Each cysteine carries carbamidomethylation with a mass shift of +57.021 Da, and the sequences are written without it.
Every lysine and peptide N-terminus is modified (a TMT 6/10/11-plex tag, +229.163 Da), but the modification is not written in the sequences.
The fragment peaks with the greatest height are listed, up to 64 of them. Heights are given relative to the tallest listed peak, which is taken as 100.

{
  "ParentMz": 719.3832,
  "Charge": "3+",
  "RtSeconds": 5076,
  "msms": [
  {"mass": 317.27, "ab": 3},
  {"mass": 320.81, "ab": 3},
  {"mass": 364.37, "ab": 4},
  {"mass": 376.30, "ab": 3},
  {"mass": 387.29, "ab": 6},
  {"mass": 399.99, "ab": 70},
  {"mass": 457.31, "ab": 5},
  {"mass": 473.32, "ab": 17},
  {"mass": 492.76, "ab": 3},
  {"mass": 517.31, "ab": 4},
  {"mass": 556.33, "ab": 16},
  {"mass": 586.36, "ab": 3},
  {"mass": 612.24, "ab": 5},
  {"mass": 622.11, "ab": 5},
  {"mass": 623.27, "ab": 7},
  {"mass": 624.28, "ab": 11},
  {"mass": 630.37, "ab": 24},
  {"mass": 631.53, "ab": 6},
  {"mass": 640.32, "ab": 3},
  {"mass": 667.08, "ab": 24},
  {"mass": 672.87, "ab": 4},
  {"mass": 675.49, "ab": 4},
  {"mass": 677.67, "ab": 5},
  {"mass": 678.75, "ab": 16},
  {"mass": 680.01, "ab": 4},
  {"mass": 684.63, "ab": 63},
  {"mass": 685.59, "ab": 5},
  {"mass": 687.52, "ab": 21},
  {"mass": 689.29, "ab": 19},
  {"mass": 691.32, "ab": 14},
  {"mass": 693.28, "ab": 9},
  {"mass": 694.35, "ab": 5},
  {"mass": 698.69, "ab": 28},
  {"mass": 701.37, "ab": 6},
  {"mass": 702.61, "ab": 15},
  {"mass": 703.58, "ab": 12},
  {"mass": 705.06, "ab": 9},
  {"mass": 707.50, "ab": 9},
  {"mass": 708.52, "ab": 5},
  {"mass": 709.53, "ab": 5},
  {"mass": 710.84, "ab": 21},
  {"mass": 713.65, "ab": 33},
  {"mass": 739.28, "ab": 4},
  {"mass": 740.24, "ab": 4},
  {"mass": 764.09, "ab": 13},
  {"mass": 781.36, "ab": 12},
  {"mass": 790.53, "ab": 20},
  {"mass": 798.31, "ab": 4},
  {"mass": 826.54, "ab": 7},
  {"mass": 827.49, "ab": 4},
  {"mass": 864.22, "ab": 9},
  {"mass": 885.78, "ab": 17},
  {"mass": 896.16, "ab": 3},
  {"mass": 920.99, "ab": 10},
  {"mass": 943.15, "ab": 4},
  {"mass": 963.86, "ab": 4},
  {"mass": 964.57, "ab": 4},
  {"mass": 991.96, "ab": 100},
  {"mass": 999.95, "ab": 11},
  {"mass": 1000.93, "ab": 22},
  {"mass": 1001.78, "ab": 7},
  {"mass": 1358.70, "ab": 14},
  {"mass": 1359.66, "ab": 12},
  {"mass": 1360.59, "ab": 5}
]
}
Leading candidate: SLSLPVCSVADSAPRPDR
Probability: 99%
Modifications: only the fixed ones; Calculated mass: 2155.1258 Da; Bond coverage: 11 of 17; Protein: F-box and leucine-rich repeat protein 18 (Fbxl18, E9PYR1); Protein's organism: Mus musculus; Precursor neutral mass: 2155.128 Da
Peak labels:
387.29	y3
640.32	y5
320.81	y5^2
399.99	y7^2
457.31	y8^2
492.76	y9^2
764.09	y14^2
864.22	y16^2
317.27	b1
517.31	b3
630.37	b4
826.54	b6
1358.70	b11
680.01	b11^2
885.78	b15^2
991.96	b17^2
623.27	y5-NH3
693.28	y6-H2O
781.36	y7-NH3
709.53	b5-H2O
713.65	precursor-H2O^3
631.53	b4 M+1
827.49	b6 M+1
1359.66	b11 M+1

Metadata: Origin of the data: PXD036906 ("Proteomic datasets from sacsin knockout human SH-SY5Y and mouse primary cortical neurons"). The sample derives from Mus musculus. The digest was prepared with trypsin. Peptide fragmentation: CID. Fragment masses are of low resolution, good to about 0.5 m/z.